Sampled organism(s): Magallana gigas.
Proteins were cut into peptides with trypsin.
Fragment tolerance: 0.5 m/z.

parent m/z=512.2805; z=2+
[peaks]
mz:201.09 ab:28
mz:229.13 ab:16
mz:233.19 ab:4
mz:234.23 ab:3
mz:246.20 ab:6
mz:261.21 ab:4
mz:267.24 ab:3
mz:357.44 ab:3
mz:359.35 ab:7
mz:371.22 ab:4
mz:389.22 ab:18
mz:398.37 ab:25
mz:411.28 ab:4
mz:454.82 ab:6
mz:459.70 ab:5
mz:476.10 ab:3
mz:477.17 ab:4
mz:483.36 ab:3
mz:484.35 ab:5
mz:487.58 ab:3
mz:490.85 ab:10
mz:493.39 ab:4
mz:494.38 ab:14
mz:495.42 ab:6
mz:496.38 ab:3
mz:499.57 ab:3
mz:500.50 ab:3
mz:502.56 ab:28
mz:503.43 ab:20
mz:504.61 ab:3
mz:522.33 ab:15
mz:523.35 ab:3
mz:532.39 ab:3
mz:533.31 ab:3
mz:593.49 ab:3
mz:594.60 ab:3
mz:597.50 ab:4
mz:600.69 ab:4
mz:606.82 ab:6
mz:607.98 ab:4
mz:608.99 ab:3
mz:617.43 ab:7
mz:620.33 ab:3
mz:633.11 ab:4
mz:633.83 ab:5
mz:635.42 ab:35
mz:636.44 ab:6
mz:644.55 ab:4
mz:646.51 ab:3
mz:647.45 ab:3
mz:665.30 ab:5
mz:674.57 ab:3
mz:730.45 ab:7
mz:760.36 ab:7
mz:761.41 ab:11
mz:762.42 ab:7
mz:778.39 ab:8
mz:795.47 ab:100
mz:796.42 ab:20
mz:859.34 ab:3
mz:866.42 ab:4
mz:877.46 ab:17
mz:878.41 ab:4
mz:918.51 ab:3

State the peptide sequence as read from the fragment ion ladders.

The neutral mass of the precursor (m/z 512.2805, 2+) is 1022.546 Da.

Stepping through the y ions from the C-terminus, beginning from water plus a proton (19.018):
y2 246.20: +227.18 = a mass that would fit A + R, or K/Q + V, or L/I + N
y3 359.35: +113.15 = L/I
y4 522.33: +162.98 = Y
y5 635.42: +113.09 = L/I
y6 795.47: +160.05 = C(+57.02)
Delta mass, final y ion to intact peptide (MH+): 228.08 = a mass that would fit D + L/I, or E + V, or M + P, or N + N

The b series is read from the N-terminus and starts from a proton (1.007):
b2 229.13: +228.12 = a mass that would fit D + L/I, or E + V, or M + P, or N + N
b3 389.22: +160.09 = C(+57.02)
b5 665.30: +276.08 = a mass that would fit E + F, or E + M(+15.99), or L/I + Y
b7 877.46: +212.16 = a mass that would fit D + P, or L/I + V
Gap between the last b ion and the whole peptide (MH+, less water): 128.08 = K/Q

The complement of y 246.20 lies 99.10 from b 877.46: V

The steps fix <gap 228.12>C[+57.0215]LYLV(K/Q), where a mass stands for residues that they leave open. L stands for leucine or isoleucine, which have the same mass.

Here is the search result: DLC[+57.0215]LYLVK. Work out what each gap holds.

The gap of 228.12 is DL, calculated 228.111.
Total: 1022.547 Da calculated, 1022.546 Da from the precursor.

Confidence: 99%
Peak labels:
201.09,a(2)
229.13,b(2)
246.20,y(2)
359.35,y(3)
371.22,b(3)-H2O
389.22,b(3)
398.37,y(6) 2+
522.33,y(4)
523.35,y(4) isotope
617.43,y(5)-H2O
635.42,y(5)
636.44,y(5) isotope
665.30,b(5)
760.36,b(6)-H2O
761.41,b(6)-NH3
762.42,b(6)-NH3 isotope
795.47,y(6)
796.42,y(6) isotope
877.46,b(7)
878.41,b(7) isotope